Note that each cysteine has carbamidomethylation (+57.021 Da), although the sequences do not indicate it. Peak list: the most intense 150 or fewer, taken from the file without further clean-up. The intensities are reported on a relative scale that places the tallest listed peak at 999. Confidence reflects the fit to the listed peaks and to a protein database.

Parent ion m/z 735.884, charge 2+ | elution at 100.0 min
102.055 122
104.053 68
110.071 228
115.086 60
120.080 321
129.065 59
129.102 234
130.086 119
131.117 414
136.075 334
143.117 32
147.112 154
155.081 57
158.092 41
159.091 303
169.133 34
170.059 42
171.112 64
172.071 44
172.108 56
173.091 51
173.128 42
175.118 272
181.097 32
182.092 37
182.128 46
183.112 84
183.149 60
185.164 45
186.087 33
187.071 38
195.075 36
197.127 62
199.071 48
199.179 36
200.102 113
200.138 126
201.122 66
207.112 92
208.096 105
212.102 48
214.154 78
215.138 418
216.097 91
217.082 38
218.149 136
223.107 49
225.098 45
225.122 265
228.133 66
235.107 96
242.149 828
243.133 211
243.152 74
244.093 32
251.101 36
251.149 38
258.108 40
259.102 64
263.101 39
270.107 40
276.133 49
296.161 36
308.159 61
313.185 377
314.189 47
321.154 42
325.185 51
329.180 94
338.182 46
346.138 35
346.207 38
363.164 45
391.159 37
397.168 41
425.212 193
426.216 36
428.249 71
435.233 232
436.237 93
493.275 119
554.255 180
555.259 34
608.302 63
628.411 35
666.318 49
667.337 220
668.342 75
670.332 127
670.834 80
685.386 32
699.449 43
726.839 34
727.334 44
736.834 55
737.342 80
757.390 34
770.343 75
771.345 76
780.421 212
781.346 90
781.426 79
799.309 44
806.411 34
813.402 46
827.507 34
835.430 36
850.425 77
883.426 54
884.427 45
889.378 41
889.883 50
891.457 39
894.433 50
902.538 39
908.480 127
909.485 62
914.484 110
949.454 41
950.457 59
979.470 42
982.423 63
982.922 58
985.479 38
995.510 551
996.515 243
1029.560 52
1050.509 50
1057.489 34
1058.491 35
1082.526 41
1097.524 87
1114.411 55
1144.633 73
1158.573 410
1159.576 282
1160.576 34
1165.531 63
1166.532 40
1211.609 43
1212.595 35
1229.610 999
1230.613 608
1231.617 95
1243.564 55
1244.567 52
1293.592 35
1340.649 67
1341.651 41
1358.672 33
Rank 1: IQAYSQLLESYR (high)
Mods: none; Molecular formula: C66H103N17O21; Theoretical neutral mass: 1469.7514 Da; Share of listed intensity explained: 52%; Backbone bonds with an ion: 10 of 11; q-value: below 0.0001; From protein: 26S proteasome non-ATPase regulatory subunit 6 (PSMD6, A0A671UKP9); Protein positions: 322-333; Organism: Sparus aurata; Precursor neutral mass: 1469.753 Da; Residues the ladder does not order: I1-Q2
Labelled peaks: {"102.055": "immonium E", "136.075": "immonium Y", "158.092": "y(1)-NH3", "172.108": "QA-CO internal", "175.118": "y(1)", "199.071": "ES-H2O internal", "200.102": "QA internal", "207.112": "AY-CO internal", "214.154": "a(2)", "216.097": "SQ internal", "217.082": "ES internal", "223.107": "YS-CO internal", "225.122": "b(2)-NH3", "235.107": "AY internal", "242.149": "b(2)", "243.152": "b(2) isotope", "251.101": "YS internal", "296.161": "b(3)-NH3", "313.185": "b(3)", "314.189": "b(3) isotope", "321.154": "y(2)-NH3", "329.180": "SQL internal", "338.182": "y(2)", "363.164": "QAY internal", "425.212": "y(3)", "426.216": "y(3) isotope", "554.255": "y(4)", "555.259": "y(4) isotope", "667.337": "y(5)", "668.342": "y(5) isotope", "670.332": "y(11)-H2O++", "670.834": "y(11)-H2O++ isotope", "780.421": "y(6)", "781.426": "y(6) isotope", "891.457": "y(7)-NH3", "908.480": "y(7)", "909.485": "y(7) isotope", "995.510": "y(8)", "996.515": "y(8) isotope", "1158.573": "y(9)", "1159.576": "y(9) isotope", "1160.576": "y(9) 2nd isotope", "1211.609": "y(10)-H2O", "1212.595": "y(10)-NH3", "1229.610": "y(10)", "1230.613": "y(10) isotope", "1231.617": "y(10) 2nd isotope", "1340.649": "y(11)-NH3", "1341.651": "y(11)-NH3 isotope"}
Likely co-fragmented peptide: IEWMESHQDAELEDFQAK, 3+, precursor 736.00. Ions: y(1) 147.112, y(2) 218.149, b(2) 243.133, y(3) 346.207, y(4) 493.275, y(5) 608.302, y(6) 737.342, y(7) 850.425, y(8) 979.470, y(9) 1050.509, y(10) 1165.531, y(11) 1293.592

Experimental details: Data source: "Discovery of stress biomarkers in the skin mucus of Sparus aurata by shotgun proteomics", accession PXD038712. Species: Sparus aurata. Conditions of this sample: material: skin mucus; treatment: hypoxia. enzyme=trypsin. Note that the instrument was Q Exactive.